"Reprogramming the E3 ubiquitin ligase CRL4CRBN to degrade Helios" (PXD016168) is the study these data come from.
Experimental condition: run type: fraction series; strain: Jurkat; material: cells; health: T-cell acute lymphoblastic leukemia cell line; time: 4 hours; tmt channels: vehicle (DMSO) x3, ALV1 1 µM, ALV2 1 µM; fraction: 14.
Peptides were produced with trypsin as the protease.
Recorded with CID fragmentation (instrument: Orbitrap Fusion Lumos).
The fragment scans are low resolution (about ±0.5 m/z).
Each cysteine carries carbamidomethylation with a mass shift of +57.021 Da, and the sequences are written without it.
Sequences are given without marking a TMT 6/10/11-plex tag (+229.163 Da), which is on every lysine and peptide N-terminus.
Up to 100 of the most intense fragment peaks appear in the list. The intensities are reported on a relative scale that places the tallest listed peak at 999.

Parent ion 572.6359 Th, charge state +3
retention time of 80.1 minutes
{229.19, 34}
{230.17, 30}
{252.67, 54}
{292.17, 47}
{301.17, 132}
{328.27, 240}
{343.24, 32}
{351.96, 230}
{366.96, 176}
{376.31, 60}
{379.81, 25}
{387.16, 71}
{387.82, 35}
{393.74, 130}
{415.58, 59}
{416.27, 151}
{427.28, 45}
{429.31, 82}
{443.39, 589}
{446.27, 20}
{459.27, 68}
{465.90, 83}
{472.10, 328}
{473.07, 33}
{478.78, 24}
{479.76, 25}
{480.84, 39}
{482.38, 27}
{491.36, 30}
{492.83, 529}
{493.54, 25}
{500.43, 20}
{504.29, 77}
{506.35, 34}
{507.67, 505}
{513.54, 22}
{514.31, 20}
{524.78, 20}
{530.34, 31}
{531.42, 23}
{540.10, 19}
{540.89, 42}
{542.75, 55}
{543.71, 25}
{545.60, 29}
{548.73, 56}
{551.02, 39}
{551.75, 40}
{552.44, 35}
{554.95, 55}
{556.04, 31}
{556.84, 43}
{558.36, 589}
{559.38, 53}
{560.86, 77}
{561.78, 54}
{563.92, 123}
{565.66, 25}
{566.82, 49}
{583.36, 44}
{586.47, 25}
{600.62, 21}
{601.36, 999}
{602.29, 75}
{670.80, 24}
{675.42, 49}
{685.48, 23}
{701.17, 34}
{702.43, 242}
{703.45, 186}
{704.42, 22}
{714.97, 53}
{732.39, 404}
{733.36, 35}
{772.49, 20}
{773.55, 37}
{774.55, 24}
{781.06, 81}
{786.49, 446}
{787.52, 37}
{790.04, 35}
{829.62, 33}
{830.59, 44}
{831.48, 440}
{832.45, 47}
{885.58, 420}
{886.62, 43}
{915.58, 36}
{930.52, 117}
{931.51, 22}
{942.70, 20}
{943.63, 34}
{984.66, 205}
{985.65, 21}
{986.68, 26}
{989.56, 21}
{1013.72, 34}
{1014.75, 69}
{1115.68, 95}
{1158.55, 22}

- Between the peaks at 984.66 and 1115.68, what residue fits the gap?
  The observed gap, 131.02, agrees with the residue mass of methionine (M), 131.04.

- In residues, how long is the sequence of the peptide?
  14 residues long.

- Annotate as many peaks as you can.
  301.17	y6^2
328.27	b4^2
366.96	y7^2
393.74	b5^2
416.27	y8^2
443.39	b6^2
459.27	b2
465.90	y9^2
492.83	b7^2
504.29	y5
558.36	b3 or b8^2
583.36	y6-H2O
601.36	y6
602.29	y6 isotope
675.42	b10^2
732.39	y7
733.36	y7 isotope
781.06	b13^2
786.49	b5
787.52	b5 isotope
831.48	y8
832.45	y8 isotope
885.58	b6
886.62	b6 isotope
930.52	y9
931.51	y9 isotope
984.66	b7
985.65	b7 isotope
1115.68	b8
1158.55	y11

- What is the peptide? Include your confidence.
  1. TQVPMVVMPHGGPH - firm, 99%

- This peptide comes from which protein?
  Acylamino-acid-releasing enzyme (APEH, P13798), residues 498 to 511.

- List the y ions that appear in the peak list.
  y5, y6, y7, y8, y9 and y11.

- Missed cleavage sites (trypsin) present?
  None.